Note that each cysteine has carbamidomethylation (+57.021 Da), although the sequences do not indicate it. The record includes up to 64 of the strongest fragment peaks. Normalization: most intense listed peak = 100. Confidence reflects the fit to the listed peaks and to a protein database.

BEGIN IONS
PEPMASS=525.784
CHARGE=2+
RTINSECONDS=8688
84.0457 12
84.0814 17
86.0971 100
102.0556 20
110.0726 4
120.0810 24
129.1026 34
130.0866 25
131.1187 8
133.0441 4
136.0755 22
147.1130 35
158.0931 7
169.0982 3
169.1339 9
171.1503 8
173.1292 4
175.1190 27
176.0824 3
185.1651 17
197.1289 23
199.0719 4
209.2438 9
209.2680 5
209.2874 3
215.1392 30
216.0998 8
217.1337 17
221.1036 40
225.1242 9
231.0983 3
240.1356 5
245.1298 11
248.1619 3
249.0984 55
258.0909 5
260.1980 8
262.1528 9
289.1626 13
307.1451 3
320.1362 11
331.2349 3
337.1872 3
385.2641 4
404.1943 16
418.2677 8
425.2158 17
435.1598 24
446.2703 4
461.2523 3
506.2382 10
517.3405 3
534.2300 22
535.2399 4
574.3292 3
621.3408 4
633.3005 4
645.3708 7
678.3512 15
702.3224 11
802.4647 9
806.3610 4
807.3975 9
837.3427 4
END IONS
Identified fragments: y1 +K at 147.11 | y2 +I at 260.20 | y3 +A at 331.23 | y4 +S at 418.27 | y5 +V at 517.34 | y8 +ADV at 802.46 | b2 +(-17.03)-QH at 249.10 | b3 +A at 320.14 | b4 +D at 435.16 | b5 +V at 534.23 | b6 +V at 633.30 | y1-H2O at 129.10 | y1-NH3 at 130.09 | b7-H2O at 702.32 | a1 at 84.05 | a2 at 221.10 | a5 at 506.24 | K-NH3 immonium at 84.08 | L/I immonium at 86.10 | H immonium at 110.07
Potential peptides:
* (-17.03)-QHADVVSAIK [99%]
Intensity explained: 51%
Backbone bonds with an ion: 8 of 9
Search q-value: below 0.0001
Organism: Felis catus
Observed mass: 1049.553 Da
Order taken from the database: Q1-H2

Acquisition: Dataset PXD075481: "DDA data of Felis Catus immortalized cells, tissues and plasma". This sample is of Felis catus origin. Recorded for this sample: material: brain tissue; health: healthy. Digestion protease: trypsin. Peptides were fragmented with HCD and the spectra were recorded on Q Exactive HF.